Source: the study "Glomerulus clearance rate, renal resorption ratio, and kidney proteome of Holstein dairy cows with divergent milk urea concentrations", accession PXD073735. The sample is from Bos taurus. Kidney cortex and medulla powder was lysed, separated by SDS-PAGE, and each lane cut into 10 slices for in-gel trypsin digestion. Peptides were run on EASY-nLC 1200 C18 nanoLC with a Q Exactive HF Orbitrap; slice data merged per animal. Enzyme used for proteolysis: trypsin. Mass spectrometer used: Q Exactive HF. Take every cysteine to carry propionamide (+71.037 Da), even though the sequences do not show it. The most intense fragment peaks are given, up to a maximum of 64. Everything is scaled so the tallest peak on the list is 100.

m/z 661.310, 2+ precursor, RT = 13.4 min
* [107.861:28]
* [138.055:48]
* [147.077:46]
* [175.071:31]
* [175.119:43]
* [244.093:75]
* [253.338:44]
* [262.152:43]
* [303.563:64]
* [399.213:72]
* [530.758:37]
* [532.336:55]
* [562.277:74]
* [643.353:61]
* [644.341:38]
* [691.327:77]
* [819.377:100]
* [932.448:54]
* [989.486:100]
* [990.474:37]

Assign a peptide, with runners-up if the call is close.
SSSAGLQEYHSR
Probability correct: 99%

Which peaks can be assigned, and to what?
175.119	y1
262.152	y2
399.213	y3
562.277	y4
691.327	y5
819.377	y6
932.448	y7
989.486	y8
530.758	y9++
175.071	b2
244.093	b3-H2O
147.077	a2

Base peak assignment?
That's y6 at m/z 819.377, in other words the last 6 residues (QEYHSR), charge 1+.

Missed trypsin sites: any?
It has none.

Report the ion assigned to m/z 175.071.
The signal at m/z 175.071 is annotated b2: the first 2 residues (SS), charge 1+.